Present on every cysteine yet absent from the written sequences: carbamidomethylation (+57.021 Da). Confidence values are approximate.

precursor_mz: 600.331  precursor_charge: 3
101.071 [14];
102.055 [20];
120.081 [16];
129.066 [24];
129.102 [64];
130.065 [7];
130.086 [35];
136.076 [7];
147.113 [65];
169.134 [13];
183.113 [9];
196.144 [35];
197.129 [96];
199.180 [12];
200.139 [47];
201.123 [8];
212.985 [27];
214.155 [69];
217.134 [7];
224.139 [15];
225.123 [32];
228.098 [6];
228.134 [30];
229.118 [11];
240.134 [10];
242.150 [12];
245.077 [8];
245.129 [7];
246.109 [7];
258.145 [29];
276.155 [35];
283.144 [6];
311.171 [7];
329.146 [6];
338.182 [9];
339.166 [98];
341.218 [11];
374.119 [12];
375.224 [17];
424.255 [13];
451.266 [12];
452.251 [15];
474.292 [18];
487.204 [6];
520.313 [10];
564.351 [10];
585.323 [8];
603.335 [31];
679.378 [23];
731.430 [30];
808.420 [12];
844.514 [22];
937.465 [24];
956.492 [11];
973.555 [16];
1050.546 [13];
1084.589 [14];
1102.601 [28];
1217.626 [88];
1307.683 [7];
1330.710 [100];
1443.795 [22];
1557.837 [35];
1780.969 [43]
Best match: QINLLDEELKEVVEK [99%]
PTMs: none; Elemental formula: C79H135N19O28; Explained intensity: 76%; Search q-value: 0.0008; Stretches of unproven order: Q1-I2
Assigned peaks: a1 (101.071); imm E (102.055); y1-H2O (129.102); y1-NH3 (130.086); y1 (147.113); internal-IN-CO (200.139); internal-LD-CO (201.123); a2 (214.155); b2-H2O (224.139); b2-NH3 (225.123); internal-IN (228.134); internal-LD (229.118); b2 (242.150); internal-DE (245.077); y2-H2O (258.145); y2 (276.155); b3-H2O (338.182); b3-NH3 (339.166); internal-INL (341.218); internal-DEE (374.119); y3 (375.224); b4-H2O (451.266); b4-NH3 (452.251); y4 (474.292); internal-LDEE (487.204); b5-H2O (564.351); y5-H2O (585.323); y5 (603.335); b6-H2O (679.378); y6 (731.430); b7-H2O (808.420); y7 (844.514); b8-H2O (937.465); y8 (973.555); b9-H2O (1050.546); y9-H2O (1084.589); y9 (1102.601); y10 (1217.626); b11-H2O (1307.683); y11 (1330.710); y12 (1443.795); y13 (1557.837)

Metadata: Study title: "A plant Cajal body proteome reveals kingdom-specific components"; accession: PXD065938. Material from Nicotiana benthamiana was analysed. The study isolates plant Cajal bodies from Nicotiana benthamiana leaves by fluorescence-activated nuclei and particle sorting of coilin-GFP-labelled particles and profiles them by label-free proteomics against nuclear input and negative-control samples. TurboID proximity labelling with Cajal body proteins as baits, against free TurboID, complements the isolated proteome. The deposited runs are search-engine peak list partitions, each pooling spectra from all samples of one experiment. Conditions of this sample: material: leaf; extract: streptavidin-enriched biotinylated proteins; treatment: biotin labelling; method: Q Exactive HF, top7; pooled peak list. Peptides were generated by digestion with trypsin. Note that fragments of known charge are reported as if singly charged.